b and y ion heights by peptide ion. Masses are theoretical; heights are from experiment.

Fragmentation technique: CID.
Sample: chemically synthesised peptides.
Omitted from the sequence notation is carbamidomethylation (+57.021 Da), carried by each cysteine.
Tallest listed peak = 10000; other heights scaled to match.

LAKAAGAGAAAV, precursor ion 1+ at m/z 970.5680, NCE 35
313.223 | 16 <b3>
331.198 | 7 <y4>
384.261 | 238 <b4>
388.219 | 18 <y5>
455.298 | 657 <b5>
459.256 | 23 <y6>
512.319 | 756 <b6>
516.278 | 378 <y7>
583.356 | 2140 <b7>
587.315 | 557 <y8>
640.378 | 999 <b8>
658.352 | 512 <y9>
711.415 | 3948 <b9>
782.452 | 6846 <b10>
786.447 | 1620 <y10>
853.489 | 10000 <b11>
857.484 | 75 <y11>

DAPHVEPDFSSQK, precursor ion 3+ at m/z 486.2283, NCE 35
147.113 | 71 <y1>
187.071 | 1259 <b2>
211.095 | 12 <b4(2+)>
225.121 | 104 <y4(2+)>
275.171 | 58 <y2>
284.124 | 31 <b3>
298.656 | 1296 <y5(2+)>
325.151 | 987 <b6(2+)>
356.169 | 29 <y6(2+)>
362.203 | 737 <y3>
404.695 | 5132 <y7(2+)>
421.183 | 144 <b4>
431.190 | 1217 <b8(2+)>
449.235 | 2336 <y4>
469.217 | 355 <y8(2+)>
504.725 | 1061 <b9(2+)>
518.751 | 48 <y9(2+)>
520.251 | 145 <b5>
548.241 | 257 <b10(2+)>
587.280 | 47 <y10(2+)>
591.757 | 41 <b11(2+)>
596.304 | 1703 <y5>
635.807 | 10000 <y11(2+)>
649.294 | 3101 <b6>
655.786 | 73 <b12(2+)>
671.325 | 60 <y12(2+)>
711.331 | 255 <y6>
746.347 | 61 <b7>
808.384 | 717 <y7>
861.374 | 845 <b8>
937.426 | 18 <y8>
1008.442 | 42 <b9>
1036.495 | 43 <y9>
1095.474 | 8 <b10>

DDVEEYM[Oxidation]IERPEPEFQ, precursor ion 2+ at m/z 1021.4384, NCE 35
294.145 | 246 <y2>
330.130 | 47 <b3>
423.187 | 45 <y3>
459.172 | 120 <b4>
516.243 | 11 <y8(2+)>
520.240 | 3984 <y4>
588.215 | 262 <b5>
646.303 | 29 <y10(2+)>
649.283 | 77 <y5>
697.301 | 13 <b11(2+)>
727.835 | 37 <y11(2+)>
746.336 | 7246 <y6>
751.278 | 381 <b6>
761.822 | 58 <b12(2+)>
792.356 | 117 <y12(2+)>
810.348 | 57 <b13(2+)>
856.877 | 413 <y13(2+)>
874.870 | 254 <b14(2+)>
898.313 | 896 <b7>
902.437 | 4707 <y7>
906.411 | 143 <y14(2+)>
948.404 | 4297 <b15(2+)>
963.925 | 287 <y15(2+)>
1011.398 | 133 <b8>
1031.479 | 1510 <y8>
1140.440 | 2500 <b9>
1144.563 | 1209 <y9>
1291.599 | 814 <y10>
1296.541 | 10000 <b10>
1393.594 | 93 <b11>
1454.662 | 557 <y11>
1522.637 | 4397 <b12>
1583.705 | 247 <y12>
1619.689 | 30 <b13>
1712.747 | 36 <y13>
1748.732 | 635 <b14>
1811.816 | 1 <y14>
1895.800 | 223 <b15>

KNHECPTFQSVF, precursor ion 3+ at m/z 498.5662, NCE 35
166.086 | 1357 <y1>
243.145 | 8 <b2>
255.127 | 1 <b4(2+)>
265.155 | 57 <y2>
335.142 | 11 <b5(2+)>
352.187 | 60 <y3>
380.204 | 10 <b3>
383.669 | 6 <b6(2+)>
434.193 | 388 <b7(2+)>
480.245 | 195 <y4>
507.727 | 26 <b8(2+)>
509.247 | 17 <b4>
571.756 | 186 <b9(2+)>
615.272 | 519 <b10(2+)>
626.277 | 31 <y10(2+)>
664.806 | 10000 <b11(2+)>
669.277 | 17 <b5>
683.298 | 43 <y11(2+)>
728.361 | 11 <y6>
766.330 | 3 <b6>
825.414 | 9 <y7>
867.378 | 22 <b7>
985.445 | 3 <y8>
1014.446 | 1 <b8>
1114.487 | 1 <y9>

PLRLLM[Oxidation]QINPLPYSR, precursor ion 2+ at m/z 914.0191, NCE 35
262.151 | 327 <y2>
367.245 | 2079 <b3>
425.214 | 744 <y3>
434.757 | 638 <b7(2+)>
480.269 | 792 <y8(2+)>
480.329 | 792 <b4>
491.299 | 788 <b8(2+)>
522.267 | 6958 <y4>
544.298 | 350 <y9(2+)>
548.321 | 680 <b9(2+)>
593.413 | 1887 <b5>
617.816 | 622 <y10(2+)>
635.351 | 1124 <y5>
653.389 | 2192 <b11(2+)>
674.358 | 1587 <y11(2+)>
732.404 | 6714 <y6>
740.449 | 2251 <b6>
783.447 | 2397 <b13(2+)>
808.951 | 4785 <y13(2+)>
846.447 | 8550 <y7>
865.493 | 2522 <y14(2+)>
868.507 | 10000 <b7>
959.531 | 2004 <y8>
981.591 | 1481 <b8>
1087.589 | 2571 <y9>
1095.634 | 3970 <b9>
1192.687 | 848 <b10>
1234.625 | 1031 <y10>
1305.771 | 7842 <b11>
1347.709 | 1429 <y11>
1402.824 | 285 <b12>
1460.793 | 1362 <y12>
1565.887 | 970 <b13>
1616.894 | 92 <y13>
1652.919 | 1869 <b14>

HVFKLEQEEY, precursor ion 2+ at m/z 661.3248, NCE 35
237.135 | 3433 <b2>
311.124 | 175 <y2>
377.716 | 293 <b6(2+)>
384.203 | 780 <b3>
440.166 | 211 <y3>
441.745 | 584 <b7(2+)>
469.727 | 51 <y7(2+)>
506.267 | 1198 <b8(2+)>
512.298 | 419 <b4>
543.261 | 37 <y8(2+)>
568.225 | 614 <y4>
570.788 | 10000 <b9(2+)>
592.795 | 25 <y9(2+)>
625.382 | 659 <b5>
697.268 | 120 <y5>
754.425 | 2074 <b6>
810.352 | 369 <y6>
882.483 | 1768 <b7>
938.447 | 1019 <y7>
1011.526 | 1405 <b8>
1085.515 | 8638 <y8>
1140.568 | 268 <b9>
1184.583 | 1484 <y9>

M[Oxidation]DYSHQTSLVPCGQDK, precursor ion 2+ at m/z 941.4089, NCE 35
390.198 | 56 <y3>
426.133 | 161 <b3>
447.220 | 366 <y4>
502.247 | 129 <y9(2+)>
513.165 | 106 <b4>
540.227 | 167 <b9(2+)>
607.250 | 113 <y5>
650.224 | 483 <b5>
685.330 | 424 <y12(2+)>
704.303 | 10000 <y6>
718.303 | 118 <b12(2+)>
728.846 | 142 <y13(2+)>
746.813 | 159 <b13(2+)>
778.282 | 747 <b6>
803.372 | 1401 <y7>
810.378 | 1289 <y14(2+)>
810.843 | 1289 <b14(2+)>
867.891 | 304 <y15(2+)>
868.356 | 304 <b15(2+)>
879.330 | 1115 <b7>
916.456 | 634 <y8>
966.362 | 222 <b8>
1003.488 | 799 <y9>
1079.446 | 711 <b9>
1104.535 | 1031 <y10>
1178.515 | 7910 <b10>
1232.594 | 742 <y11>
1275.567 | 73 <b11>
1369.653 | 255 <y12>
1435.598 | 40 <b12>
1456.685 | 34 <y13>
1620.678 | 146 <b14>
1735.705 | 55 <b15>

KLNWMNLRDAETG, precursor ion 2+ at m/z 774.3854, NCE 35
242.186 | 373 <b2>
306.130 | 52 <y3>
356.229 | 422 <b3>
377.167 | 117 <y4>
381.193 | 67 <y7(2+)>
394.200 | 31 <b6(2+)>
438.215 | 41 <y8(2+)>
450.742 | 42 <b7(2+)>
492.194 | 132 <y5>
528.792 | 453 <b8(2+)>
542.309 | 528 <b4>
586.306 | 5259 <b9(2+)>
596.774 | 122 <y10(2+)>
621.824 | 1053 <b10(2+)>
648.295 | 2383 <y6>
653.796 | 406 <y11(2+)>
673.349 | 1237 <b5>
686.346 | 10000 <b11(2+)>
710.338 | 527 <y12(2+)>
736.869 | 5210 <b12(2+)>
761.379 | 1334 <y7>
787.392 | 195 <b6>
875.422 | 4492 <y8>
900.476 | 561 <b7>
1006.462 | 5410 <y9>
1056.577 | 683 <b8>
1171.604 | 959 <b9>
1192.542 | 3140 <y10>
1242.641 | 357 <b10>
1306.584 | 5186 <y11>
1371.684 | 409 <b11>
1419.669 | 2432 <y12>

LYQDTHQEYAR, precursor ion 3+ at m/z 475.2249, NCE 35
175.119 | 40 <y1>
205.113 | 4 <y3(2+)>
246.156 | 38 <y2>
269.635 | 5 <y4(2+)>
277.155 | 1237 <b2>
333.664 | 63 <y5(2+)>
379.677 | 63 <b6(2+)>
402.193 | 131 <y6(2+)>
405.213 | 221 <b3>
409.219 | 127 <y3>
443.706 | 189 <b7(2+)>
452.717 | 1475 <y7(2+)>
508.228 | 136 <b8(2+)>
510.231 | 1639 <y8(2+)>
520.240 | 484 <b4>
538.262 | 78 <y4>
574.260 | 10000 <y9(2+)>
621.288 | 25 <b5>
625.278 | 19 <b10(2+)>
655.792 | 2737 <y10(2+)>
666.321 | 141 <y5>
758.347 | 58 <b6>
803.379 | 27 <y6>
886.405 | 10 <b7>
904.427 | 27 <y7>
1015.448 | 2 <b8>
1178.511 | 3 <b9>

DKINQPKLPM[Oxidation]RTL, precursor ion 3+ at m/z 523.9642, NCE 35
179.110 | 2 <b3(2+)>
195.129 | 39 <y3(2+)>
233.150 | 92 <y2>
236.132 | 10 <b4(2+)>
244.129 | 609 <b2>
268.647 | 14 <y4(2+)>
300.161 | 20 <b5(2+)>
317.173 | 1236 <y5(2+)>
348.687 | 4 <b6(2+)>
357.213 | 734 <b3>
373.715 | 417 <y6(2+)>
389.251 | 111 <y3>
412.735 | 143 <b7(2+)>
437.763 | 129 <y7(2+)>
469.277 | 927 <b8(2+)>
471.256 | 346 <b4>
486.289 | 9102 <y8(2+)>
517.803 | 1093 <b9(2+)>
536.286 | 123 <y4>
550.318 | 225 <y9(2+)>
591.321 | 65 <b10(2+)>
599.315 | 510 <b5>
607.340 | 2485 <y10(2+)>
633.339 | 3748 <y5>
663.882 | 10000 <y11(2+)>
669.372 | 152 <b11(2+)>
696.367 | 126 <b6>
727.929 | 63 <y12(2+)>
746.423 | 801 <y6>
824.462 | 343 <b7>
874.518 | 59 <y7>
937.547 | 189 <b8>
971.571 | 416 <y8>
1099.629 | 11 <y9>
1181.635 | 2 <b10>
1213.672 | 2 <y10>

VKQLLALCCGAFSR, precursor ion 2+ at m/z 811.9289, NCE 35
228.171 | 100 <b2>
262.151 | 414 <y2>
356.229 | 1277 <b3>
409.219 | 1368 <y3>
429.173 | 752 <y7(2+)>
469.313 | 836 <b4>
480.257 | 695 <y4>
485.715 | 128 <y8(2+)>
521.234 | 136 <y9(2+)>
537.278 | 1592 <y5>
543.794 | 198 <b9(2+)>
572.304 | 136 <b10(2+)>
577.776 | 102 <y10(2+)>
582.397 | 2778 <b5>
634.318 | 211 <y11(2+)>
653.434 | 2607 <b6>
681.357 | 800 <b12(2+)>
697.309 | 6313 <y6>
698.347 | 2057 <y12(2+)>
762.395 | 2428 <y13(2+)>
766.519 | 3938 <b7>
857.339 | 5977 <y7>
926.549 | 1189 <b8>
970.423 | 6157 <y8>
1041.460 | 10000 <y9>
1086.580 | 640 <b9>
1143.601 | 393 <b10>
1154.545 | 3879 <y10>
1214.638 | 1698 <b11>
1267.629 | 2590 <y11>
1361.707 | 1965 <b12>
1395.687 | 2177 <y12>
1448.739 | 864 <b13>
1523.782 | 14 <y13>